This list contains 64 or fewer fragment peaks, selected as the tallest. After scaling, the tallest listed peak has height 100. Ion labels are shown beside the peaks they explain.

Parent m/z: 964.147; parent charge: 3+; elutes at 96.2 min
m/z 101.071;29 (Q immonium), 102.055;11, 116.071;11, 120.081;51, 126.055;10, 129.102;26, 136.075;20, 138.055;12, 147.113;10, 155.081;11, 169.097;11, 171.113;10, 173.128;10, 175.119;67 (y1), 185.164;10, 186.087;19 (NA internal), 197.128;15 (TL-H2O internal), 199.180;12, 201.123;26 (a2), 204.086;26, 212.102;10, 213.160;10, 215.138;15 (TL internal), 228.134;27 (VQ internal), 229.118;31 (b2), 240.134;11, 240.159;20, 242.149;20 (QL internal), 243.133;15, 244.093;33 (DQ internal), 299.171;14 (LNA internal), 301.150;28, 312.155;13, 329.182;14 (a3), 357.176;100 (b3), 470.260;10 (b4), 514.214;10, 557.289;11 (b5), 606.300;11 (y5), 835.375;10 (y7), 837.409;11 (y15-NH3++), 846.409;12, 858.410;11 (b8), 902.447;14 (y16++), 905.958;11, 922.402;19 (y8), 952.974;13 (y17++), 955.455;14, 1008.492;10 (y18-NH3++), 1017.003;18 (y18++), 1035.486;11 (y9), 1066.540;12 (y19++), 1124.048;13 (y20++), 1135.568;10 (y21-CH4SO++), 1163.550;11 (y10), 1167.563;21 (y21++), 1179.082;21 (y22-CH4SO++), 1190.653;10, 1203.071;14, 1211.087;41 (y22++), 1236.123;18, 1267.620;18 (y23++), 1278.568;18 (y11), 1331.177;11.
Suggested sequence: IDQLSSDVQTLNAKVDQLSNDVNAM[Oxidation]R, high
Mods: oxidation on M25; Molecular formula: C118H200N36O46S; Intensity explained: 62%; Backbone bonds with an ion: 16 of 25; Stretches of unproven order: I1-D2, L11-V15, N20-D21, V22-M25

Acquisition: Digestion: trypsin. These spectra were measured on Q Exactive HF.